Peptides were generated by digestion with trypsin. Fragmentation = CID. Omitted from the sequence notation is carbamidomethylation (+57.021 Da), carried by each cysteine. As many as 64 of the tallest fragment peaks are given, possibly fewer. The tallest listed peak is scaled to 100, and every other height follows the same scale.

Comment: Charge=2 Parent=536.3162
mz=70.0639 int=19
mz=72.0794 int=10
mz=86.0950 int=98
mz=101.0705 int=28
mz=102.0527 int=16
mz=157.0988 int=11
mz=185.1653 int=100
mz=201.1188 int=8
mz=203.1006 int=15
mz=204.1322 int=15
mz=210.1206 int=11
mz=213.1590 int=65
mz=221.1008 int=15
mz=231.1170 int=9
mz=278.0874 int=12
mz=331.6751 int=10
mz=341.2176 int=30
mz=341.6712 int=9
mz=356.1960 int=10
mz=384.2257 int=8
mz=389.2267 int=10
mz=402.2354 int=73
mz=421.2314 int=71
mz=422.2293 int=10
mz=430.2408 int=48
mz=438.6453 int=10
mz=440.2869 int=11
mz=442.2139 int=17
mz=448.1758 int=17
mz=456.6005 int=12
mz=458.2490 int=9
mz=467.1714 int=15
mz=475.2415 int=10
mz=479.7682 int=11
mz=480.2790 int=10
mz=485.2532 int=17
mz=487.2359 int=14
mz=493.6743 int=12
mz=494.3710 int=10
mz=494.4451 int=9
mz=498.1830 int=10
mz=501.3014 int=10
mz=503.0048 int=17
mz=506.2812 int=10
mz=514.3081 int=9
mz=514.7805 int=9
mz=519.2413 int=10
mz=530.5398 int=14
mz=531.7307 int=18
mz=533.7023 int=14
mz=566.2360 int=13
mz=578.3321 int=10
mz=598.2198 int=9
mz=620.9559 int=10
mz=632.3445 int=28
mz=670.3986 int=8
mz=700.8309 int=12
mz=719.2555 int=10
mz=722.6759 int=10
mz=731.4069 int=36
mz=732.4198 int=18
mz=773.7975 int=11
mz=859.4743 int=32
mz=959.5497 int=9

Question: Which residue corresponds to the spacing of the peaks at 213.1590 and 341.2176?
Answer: The interval measures 128.0586 and matches glutamine (Q), residue mass 128.0586.

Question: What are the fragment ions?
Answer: 204.1322 y_2 +GK, 402.2354 y_4 +PT, 501.3014 y_5 +V, 632.3445 y_6 +M, 731.4069 y_7 +V, 859.4743 y_8 +Q, 430.2408 y_8^2+, 479.7682 y_9^2+ +V, 213.1590 b_2 +LV, 341.2176 b_3 +Q, 440.2869 b_4 +V, 670.3986 b_6 +MV, 384.2257 y_4-H2O, 421.2314 y_8-H2O^2+, 185.1653 a_2, 231.1170 VM internal, 70.0639 imm. P, 72.0794 imm. V, 86.0950 imm. L/I, 101.0705 imm. Q

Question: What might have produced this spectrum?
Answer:
1. LVQVMVPTGK (confident, 99%)